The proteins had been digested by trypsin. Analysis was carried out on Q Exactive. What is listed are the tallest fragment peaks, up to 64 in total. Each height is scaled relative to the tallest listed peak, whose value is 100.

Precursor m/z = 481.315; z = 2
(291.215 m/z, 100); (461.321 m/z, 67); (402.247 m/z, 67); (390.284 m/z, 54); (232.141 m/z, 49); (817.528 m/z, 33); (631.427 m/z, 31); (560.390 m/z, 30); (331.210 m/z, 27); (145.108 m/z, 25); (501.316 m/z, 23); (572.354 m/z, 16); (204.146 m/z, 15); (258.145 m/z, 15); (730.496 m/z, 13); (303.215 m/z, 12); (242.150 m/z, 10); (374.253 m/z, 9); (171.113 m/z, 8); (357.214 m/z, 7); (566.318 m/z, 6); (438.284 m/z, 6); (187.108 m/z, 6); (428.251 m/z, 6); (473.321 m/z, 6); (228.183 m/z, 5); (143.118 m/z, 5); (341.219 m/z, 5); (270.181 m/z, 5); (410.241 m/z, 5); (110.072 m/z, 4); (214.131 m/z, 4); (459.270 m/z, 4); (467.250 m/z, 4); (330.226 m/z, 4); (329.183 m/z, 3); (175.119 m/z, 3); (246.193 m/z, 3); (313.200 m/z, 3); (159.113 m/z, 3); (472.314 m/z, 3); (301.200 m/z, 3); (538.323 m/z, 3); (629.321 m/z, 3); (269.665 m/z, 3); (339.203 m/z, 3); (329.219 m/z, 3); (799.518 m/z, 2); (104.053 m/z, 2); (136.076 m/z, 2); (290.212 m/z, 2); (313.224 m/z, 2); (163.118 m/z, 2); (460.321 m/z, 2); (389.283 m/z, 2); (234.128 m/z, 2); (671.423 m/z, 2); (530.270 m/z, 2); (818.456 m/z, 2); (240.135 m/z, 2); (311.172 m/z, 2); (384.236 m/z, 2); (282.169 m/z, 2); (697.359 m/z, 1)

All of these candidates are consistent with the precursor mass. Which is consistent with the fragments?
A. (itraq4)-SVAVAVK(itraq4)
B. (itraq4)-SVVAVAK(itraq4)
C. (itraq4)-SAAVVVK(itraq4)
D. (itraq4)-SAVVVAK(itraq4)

Candidate A. For the b and y ions, the match counts are 12 for A, 8 for B, 7 for C and 9 for D.

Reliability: 99%
Labelled peaks:
143.118 VA-CO internal
145.108 tag ion
171.113 VA internal
204.146 a1
232.141 b1
242.150 AVA internal
270.181 VAV internal
291.215 y1
303.215 a2
313.200 b2-H2O
331.210 b2
341.219 VAVA internal
374.253 a3
384.236 b3-H2O
390.284 y2
402.247 b3
461.321 y3
472.314 parent-H2O++
473.321 a4
501.316 b4
560.390 y4
572.354 b5
631.427 y5
671.423 b6
730.496 y6